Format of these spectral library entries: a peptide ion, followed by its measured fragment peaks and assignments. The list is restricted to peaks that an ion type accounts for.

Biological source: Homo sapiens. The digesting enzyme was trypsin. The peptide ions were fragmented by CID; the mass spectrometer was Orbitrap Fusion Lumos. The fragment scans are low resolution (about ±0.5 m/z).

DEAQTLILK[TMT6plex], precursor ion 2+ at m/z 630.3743
245.1 3 b2
316.1 4 b3
376.3 69 y1
377.2 2 y1 iso1
444.2 5 b4
472.8 5 y6(2+)
489.4 100 y2
490.3 2 y2 iso1
499.4 2 y7-H2O(2+)
508.3 5 y7(2+)
517.3 29 a5
527.2 3 b5-H2O
528.1 1 b5-H2O iso1
545.2 10 b5
602.4 83 y3
603.4 3 y3 iso1
621.3 32 prec-H2O(2+)
640.2 18 b6-H2O
658.3 43 b6
659.5 1 b6 iso1
715.5 16 y4
716.4 2 y4 iso1
753.3 16 b7-H2O
771.4 62 b7
772.3 3 b7 iso1
816.5 16 y5
866.4 12 b8-H2O
884.5 47 b8
885.4 3 b8 iso1
Est. probability: 0.99

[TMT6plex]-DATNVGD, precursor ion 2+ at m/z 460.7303
134.0 3 y1
173.0 3 y2-H2O
191.1 34 y2
290.1 11 y3
404.2 2 y4
416.2 1 b2
452.0 32 prec-H2O(2+)
517.2 4 b3
631.3 47 b4
730.4 100 b5
731.4 3 b5 iso1
770.4 2 b6-NH3
787.4 8 b6
Est. probability: 0.99

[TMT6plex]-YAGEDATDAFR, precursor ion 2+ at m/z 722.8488
365.2 4 a1
376.2 3 y3-NH3
393.3 63 y3 or b1
436.2 3 a2
464.2 9 b2
508.3 2 y4
521.3 3 b3
622.3 3 a4
650.3 13 b4
680.3 55 y6
681.5 3 y6 iso1
713.9 14 prec-H2O(2+)
765.4 64 b5
795.3 11 y7
836.4 5 b6
924.5 2 y8
937.5 4 b7
981.4 14 y9
1052.5 100 y10
1123.5 13 b9
1270.6 10 b10
Est. probability: 0.99

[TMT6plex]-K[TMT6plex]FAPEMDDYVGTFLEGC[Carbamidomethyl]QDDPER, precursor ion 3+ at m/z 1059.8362
401.2 24 y3
403.3 9 b3(2+)
516.2 24 y4
639.4 27 b7(2+)
696.8 89 b8(2+)
778.4 60 b9(2+)
827.8 67 b10(2+)
856.2 79 b11(2+)
897.9 41 b12-H2O(2+)
907.1 53 b12(2+)
971.5 37 b13-H2O(2+)
976.4 62 y8
977.5 12 y8 iso1
980.5 26 b13(2+)
1037.2 43 b14(2+)
1092.7 15 b15-H2O(2+)
1101.6 54 b15(2+)
1105.4 51 y9
1106.4 15 y9 iso1
1210.3 10 b17(2+)
1218.5 51 y10
1219.5 16 y10 iso1
1348.5 11 y11-NH3
1365.6 38 y11
1389.1 100 b20(2+)
1466.6 28 y12
1523.6 68 y13
1524.6 19 y13 iso1
1555.7 10 b9
1654.8 29 b10
1785.7 9 y15
Est. probability: 0.99